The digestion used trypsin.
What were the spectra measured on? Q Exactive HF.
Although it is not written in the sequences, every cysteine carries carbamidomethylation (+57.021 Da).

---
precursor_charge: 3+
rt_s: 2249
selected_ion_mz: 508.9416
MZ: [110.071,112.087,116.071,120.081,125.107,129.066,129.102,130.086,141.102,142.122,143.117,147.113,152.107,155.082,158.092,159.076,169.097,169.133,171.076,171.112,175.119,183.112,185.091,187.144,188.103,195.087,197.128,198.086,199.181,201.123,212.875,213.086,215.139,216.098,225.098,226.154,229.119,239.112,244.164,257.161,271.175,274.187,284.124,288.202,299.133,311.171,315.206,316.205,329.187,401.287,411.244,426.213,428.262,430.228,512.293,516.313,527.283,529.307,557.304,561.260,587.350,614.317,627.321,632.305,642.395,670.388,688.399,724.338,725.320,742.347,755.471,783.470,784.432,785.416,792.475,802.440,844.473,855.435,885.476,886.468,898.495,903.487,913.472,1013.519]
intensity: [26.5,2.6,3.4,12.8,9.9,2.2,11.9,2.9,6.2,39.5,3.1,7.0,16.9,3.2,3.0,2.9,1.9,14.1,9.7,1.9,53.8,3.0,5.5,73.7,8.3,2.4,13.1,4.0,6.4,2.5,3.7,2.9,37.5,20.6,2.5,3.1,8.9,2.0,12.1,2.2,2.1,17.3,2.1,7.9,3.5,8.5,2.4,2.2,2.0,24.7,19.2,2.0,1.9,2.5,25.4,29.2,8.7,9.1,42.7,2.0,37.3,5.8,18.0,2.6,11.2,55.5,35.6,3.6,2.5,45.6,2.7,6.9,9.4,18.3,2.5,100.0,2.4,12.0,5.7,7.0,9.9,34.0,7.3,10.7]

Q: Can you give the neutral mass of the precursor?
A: Computed: 1523.803 Da. Method: (m/z − 1.00728) × 3.

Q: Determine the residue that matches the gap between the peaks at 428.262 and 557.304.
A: Gap of 129.042 observed, consistent with residue mass 129.043 for glutamate (E).

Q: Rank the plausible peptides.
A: GTRLELLDDTHVR
Match probability: 0.99

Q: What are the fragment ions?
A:
H immonium	110.071
R-NH3 immonium	112.087
b_3++	158.092
b_2+	159.076
y_1+	175.119
y_2-NH3+	257.161
y_2+	274.187
y_3+	411.244
b_4+	428.262
y_4+	512.293
a_5+	529.307
b_5+	557.304
y_5+	627.321
a_6+	642.395
b_6+	670.388
y_6-H2O+	724.338
y_6-NH3+	725.320
y_6+	742.347
b_7+	783.470
y_7+	855.435
b_8+	898.495
b_9+	1013.519
Likely co-fragmented peptide: LTNTADLIR (2+, m/z 508.79): b_2+ 215.139, y_2+ 288.202, y_3+ 401.287, b_4+ 430.228, y_4+ 516.313, y_5+ 587.350, y_6+ 688.399, y_7+ 802.440, y_8+ 903.487